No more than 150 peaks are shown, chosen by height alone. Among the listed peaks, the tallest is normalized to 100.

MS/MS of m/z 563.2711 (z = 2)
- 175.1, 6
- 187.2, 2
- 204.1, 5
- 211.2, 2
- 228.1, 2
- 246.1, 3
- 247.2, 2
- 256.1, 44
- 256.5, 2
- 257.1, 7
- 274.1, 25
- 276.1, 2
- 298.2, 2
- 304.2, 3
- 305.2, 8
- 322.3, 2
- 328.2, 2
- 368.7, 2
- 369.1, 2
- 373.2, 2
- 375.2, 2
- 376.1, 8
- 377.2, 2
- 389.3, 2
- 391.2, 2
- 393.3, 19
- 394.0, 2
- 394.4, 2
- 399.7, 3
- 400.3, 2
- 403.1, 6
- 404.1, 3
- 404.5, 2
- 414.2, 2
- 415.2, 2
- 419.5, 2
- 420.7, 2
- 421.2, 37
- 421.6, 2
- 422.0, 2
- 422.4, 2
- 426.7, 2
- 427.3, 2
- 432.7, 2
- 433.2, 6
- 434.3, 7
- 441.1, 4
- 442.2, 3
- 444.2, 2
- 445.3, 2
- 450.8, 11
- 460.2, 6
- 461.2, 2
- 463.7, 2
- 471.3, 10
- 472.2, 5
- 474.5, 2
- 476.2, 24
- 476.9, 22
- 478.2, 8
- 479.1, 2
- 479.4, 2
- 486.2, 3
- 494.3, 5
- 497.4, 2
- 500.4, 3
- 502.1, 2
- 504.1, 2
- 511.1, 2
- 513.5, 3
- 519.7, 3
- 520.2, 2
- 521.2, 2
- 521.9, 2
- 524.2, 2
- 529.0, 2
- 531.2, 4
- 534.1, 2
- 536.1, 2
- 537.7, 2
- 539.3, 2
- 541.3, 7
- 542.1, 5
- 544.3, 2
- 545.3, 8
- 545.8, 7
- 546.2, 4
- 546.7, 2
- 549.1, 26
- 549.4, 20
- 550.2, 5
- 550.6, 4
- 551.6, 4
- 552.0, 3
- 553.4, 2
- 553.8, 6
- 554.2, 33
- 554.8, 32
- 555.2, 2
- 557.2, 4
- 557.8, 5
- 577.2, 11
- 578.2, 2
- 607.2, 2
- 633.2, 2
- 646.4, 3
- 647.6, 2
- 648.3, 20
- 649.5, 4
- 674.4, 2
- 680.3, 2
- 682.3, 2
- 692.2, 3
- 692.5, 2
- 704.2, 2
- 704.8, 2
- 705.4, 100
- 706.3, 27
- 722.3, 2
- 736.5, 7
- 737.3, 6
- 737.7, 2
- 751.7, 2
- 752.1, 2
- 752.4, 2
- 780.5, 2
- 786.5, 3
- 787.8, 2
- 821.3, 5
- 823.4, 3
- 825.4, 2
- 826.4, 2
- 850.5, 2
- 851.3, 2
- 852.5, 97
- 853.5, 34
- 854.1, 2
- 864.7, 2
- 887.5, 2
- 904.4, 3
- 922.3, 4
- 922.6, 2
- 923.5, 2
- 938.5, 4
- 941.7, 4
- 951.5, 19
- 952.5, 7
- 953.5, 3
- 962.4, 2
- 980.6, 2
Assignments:
- y2+, 204.1
- y3+, 305.2
- y4+, 434.3
- y5+, 549.1
- y6+, 648.3
- y7+, 705.4
- y8+, 852.5
- y9+, 951.5
- y9++, 476.2
- b2+, 175.1
- b3+, 274.1
- b4+, 421.2
- b5+, 478.2
- b6+, 577.2
- b8+, 821.3
- b3-H2O+, 256.1
- b4-H2O+, 403.1
- b5-H2O+, 460.2
- b9-H2O+, 904.4
- a3+, 246.1
- a4+, 393.3
- p-H2O++, 554.2
- b5-H2O+ M+1, 461.2
- b5+ M+1, 479.1
- b6+ M+1, 578.2
- y6+ M+1, 649.5
- y7+ M+1, 706.3
- y8+ M+1, 853.5
- y9+ M+1, 952.5
Match: SSVFGVDETGK
Assignment confidence: very strong
PTMs: none
Error: -6.5 ppm
Explained intensity: 59%
Bonds covered: 8 of 10
From protein: Major vault protein (AB1Y20_012266, A0AB34IRM6)
Protein positions: 614-624
Order taken from the database: G10-K11

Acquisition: Organism(s): Prymnesium parvum. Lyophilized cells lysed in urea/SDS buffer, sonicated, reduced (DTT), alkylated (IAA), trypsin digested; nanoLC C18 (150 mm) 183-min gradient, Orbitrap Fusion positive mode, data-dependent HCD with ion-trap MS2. Sample conditions: strain: 12B1; material: lyophilized cell pellet; extract: tryptic peptides (urea/SDS lysate). The proteins were cleaved with trypsin. Acquired on Orbitrap Fusion with CID. Expect fragment mass errors of up to 0.5 m/z.